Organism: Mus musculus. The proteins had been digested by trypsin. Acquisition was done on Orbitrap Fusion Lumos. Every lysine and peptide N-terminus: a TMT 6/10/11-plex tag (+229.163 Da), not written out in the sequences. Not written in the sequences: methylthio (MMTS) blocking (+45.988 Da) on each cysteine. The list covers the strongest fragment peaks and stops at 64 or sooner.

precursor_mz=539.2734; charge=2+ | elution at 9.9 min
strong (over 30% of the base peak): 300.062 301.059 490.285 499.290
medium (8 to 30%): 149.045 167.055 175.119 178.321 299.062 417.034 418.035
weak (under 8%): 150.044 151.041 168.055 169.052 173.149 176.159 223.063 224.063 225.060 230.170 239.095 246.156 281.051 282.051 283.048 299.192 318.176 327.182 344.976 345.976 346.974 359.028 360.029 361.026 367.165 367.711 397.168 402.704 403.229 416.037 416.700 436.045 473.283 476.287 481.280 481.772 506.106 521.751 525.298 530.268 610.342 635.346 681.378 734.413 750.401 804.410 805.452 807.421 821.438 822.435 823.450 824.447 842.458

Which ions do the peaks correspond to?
{"175.119": "y1 +R", "246.156": "y2 +A", "473.283": "y4 +QV", "610.342": "y5 +H", "681.378": "y6 +A", "397.168": "b1 +S[Phospho]", "367.165": "b4^2 +AHQ", "416.700": "b5^2 +V", "635.346": "b4-98", "318.176": "b4-98^2", "734.413": "b5-98", "367.711": "b5-98^2", "805.452": "b6-98", "403.229": "b6-98^2", "490.285": "precursor-98^2", "530.268": "precursor-18^2", "230.170": "intact tag"}

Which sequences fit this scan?
S[Phospho]AHQVAR
Conf.: 99%